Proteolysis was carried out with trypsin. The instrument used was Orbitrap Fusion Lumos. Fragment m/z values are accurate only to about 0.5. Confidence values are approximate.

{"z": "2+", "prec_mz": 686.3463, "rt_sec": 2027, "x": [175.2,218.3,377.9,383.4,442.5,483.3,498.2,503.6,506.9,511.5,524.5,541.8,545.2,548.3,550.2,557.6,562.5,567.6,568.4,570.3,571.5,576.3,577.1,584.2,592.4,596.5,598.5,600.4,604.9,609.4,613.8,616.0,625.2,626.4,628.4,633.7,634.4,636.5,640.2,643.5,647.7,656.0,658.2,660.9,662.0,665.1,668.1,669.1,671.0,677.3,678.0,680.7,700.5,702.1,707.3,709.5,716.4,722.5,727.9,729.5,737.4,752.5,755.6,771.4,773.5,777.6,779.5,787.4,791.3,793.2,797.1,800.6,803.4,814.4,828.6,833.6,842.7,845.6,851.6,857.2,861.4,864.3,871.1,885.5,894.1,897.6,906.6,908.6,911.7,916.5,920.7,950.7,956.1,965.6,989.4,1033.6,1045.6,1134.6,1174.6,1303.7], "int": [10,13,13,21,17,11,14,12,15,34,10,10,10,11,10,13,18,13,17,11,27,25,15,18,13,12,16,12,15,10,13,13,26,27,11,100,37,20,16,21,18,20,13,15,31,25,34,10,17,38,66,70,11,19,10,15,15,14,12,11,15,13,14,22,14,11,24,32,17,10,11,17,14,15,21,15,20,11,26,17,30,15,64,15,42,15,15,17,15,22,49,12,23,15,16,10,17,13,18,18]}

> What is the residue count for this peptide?
13 residues in total.

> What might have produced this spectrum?
#1 RLIKGPGENGEDS, probability 99%

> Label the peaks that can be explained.
y_7 at 707.3 | y_9 at 861.4 | y_10 at 989.4 | b_3 at 383.4 | b_4 at 511.5 | b_5 at 568.4 | b_7 at 722.5 | b_8 at 851.6 | b_9 at 965.6 | b_8-H2O at 833.6 | b_11-NH3 at 1134.6 | parent-H2O²⁺ at 677.3